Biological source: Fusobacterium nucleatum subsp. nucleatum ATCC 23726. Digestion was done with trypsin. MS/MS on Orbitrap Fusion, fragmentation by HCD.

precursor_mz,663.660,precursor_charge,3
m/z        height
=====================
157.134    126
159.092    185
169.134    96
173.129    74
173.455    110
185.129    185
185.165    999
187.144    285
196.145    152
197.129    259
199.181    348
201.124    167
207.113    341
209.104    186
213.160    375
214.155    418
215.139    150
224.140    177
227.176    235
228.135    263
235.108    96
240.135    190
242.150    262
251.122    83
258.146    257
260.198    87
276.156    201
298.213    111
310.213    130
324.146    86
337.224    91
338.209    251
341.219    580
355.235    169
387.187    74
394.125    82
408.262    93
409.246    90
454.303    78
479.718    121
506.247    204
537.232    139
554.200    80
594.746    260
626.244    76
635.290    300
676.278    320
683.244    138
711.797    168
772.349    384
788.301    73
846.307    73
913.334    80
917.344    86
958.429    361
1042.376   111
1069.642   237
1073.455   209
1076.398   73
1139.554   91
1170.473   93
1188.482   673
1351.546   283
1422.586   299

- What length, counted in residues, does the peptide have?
  Its length is 16 residues.

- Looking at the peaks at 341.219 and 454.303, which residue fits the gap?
  That is a gap of 113.084, so it matches leucine or isoleucine (L/I) (residue mass 113.084).

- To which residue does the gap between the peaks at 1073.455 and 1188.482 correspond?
  The step is 115.027; asparagine (N) with deamidation has residue mass 115.027 and matches it.

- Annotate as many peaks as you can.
  276.156 → y2 +EK
506.247 → y4 +TE
635.290 → y5 +E
772.349 → y6 +H
958.429 → y7 +W
479.718 → y7++
1073.455 → y8 +D
537.232 → y8++
1188.482 → y9 +N[+0.9840]
594.746 → y9++
1351.546 → y10 +Y
676.278 → y10++
1422.586 → y11 +A
711.797 → y11++
213.160 → b2 +LV
341.219 → b3 +Q
454.303 → b4 +L
258.146 → y2-H2O
387.187 → y3-H2O
1170.473 → y9-H2O
185.165 → a2
157.134 → int. IA-CO
185.129 → int. IA
199.181 → int. LI-CO
207.113 → int. AY-CO
214.155 → int. QL-CO
227.176 → int. LI
228.135 → int. VQ
235.108 → int. AY
242.150 → int. QL
298.213 → int. LIA
324.146 → int. WH
355.235 → int. QLI
394.125 → int. YN[+0.9840]D
554.200 → int. N[+0.9840]DWH
159.092 → imm W

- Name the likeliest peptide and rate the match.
  LVQLIAYN[+0.9840]DWHETEEK
ID confidence: 0.99

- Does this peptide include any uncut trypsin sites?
  Zero.

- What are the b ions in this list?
  b2, b3 and b4.

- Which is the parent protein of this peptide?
  glycerophosphodiester phosphodiesterase (glpQ, D5REY0), residues 226 to 241.